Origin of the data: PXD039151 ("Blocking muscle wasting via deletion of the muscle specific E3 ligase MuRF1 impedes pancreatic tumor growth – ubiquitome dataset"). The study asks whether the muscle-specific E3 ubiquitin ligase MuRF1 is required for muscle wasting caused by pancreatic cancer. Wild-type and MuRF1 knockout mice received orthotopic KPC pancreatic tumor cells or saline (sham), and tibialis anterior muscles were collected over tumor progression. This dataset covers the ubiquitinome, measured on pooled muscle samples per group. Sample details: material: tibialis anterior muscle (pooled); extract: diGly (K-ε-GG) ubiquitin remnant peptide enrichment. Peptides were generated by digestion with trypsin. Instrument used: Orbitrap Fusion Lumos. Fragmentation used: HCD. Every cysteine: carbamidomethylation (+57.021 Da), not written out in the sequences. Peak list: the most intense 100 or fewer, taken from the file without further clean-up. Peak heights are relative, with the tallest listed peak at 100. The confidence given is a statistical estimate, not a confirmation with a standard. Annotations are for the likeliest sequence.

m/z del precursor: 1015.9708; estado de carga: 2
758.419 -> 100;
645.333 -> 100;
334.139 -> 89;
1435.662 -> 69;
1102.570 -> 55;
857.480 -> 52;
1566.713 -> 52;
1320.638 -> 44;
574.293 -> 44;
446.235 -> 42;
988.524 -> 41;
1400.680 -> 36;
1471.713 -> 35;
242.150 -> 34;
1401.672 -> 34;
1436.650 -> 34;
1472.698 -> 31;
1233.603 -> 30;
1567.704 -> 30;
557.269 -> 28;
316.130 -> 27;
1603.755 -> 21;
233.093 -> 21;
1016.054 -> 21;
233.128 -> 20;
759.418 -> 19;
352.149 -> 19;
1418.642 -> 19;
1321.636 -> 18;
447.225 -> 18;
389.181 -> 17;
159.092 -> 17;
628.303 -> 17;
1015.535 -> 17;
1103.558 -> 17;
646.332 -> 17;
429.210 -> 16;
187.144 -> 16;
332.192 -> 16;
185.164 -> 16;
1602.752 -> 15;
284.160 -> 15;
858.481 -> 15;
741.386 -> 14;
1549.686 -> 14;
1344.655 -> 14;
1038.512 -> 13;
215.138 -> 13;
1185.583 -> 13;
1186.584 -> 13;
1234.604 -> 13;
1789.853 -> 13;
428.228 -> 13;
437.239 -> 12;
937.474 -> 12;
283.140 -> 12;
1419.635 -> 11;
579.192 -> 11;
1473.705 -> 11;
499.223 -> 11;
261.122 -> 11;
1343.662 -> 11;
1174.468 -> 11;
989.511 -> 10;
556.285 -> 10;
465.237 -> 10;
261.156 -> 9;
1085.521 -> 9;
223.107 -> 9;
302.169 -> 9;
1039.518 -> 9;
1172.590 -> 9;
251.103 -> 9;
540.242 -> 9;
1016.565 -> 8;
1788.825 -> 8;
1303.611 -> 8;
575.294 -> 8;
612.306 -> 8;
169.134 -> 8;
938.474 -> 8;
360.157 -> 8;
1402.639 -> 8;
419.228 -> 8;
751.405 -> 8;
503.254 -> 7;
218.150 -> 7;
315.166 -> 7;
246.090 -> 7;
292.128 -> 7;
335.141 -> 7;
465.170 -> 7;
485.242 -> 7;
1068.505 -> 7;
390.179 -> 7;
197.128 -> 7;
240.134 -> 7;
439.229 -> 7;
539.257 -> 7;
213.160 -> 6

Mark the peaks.
y2	218.150
y3	332.192
y4	446.235
y5	574.293
y6	645.333
y7	758.419
y8	857.480
y9	988.524
y10	1102.570
y11	1233.603
y12	1320.638
y13	1435.662
y14	1566.713
b2	251.103
b3	352.149
b4	465.237
b10	1174.468
y3-NH3	315.166
y4-H2O	428.228
y4-NH3	429.210
y5-NH3	557.269
y6-NH3	628.303
y7-NH3	741.386
y10-NH3	1085.521
y12-NH3	1303.611
y13-NH3	1418.642
y14-NH3	1549.686
b2-H2O	233.093
b3-H2O	334.139
b4-H2O	447.225
a2	223.107
a4	437.239
VL-CO internal	185.164
TL-CO internal	187.144
TL-H2O internal	197.128
VL internal	213.160
TL internal	215.138
MN internal	246.090
STL-H2O internal	284.160
STL internal	302.169
LMD internal	360.157
b3-H2O M+1	335.141
y5 M+1	575.294
y6 M+1	646.332
y7 M+1	759.418
y8 M+1	858.481
y11 M+1	1234.604
y12 M+1	1321.636
y13-NH3 M+1	1419.635
y14 M+1	1567.704

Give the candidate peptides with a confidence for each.
- YSTLMDSMNMVLAQNNAK: 99%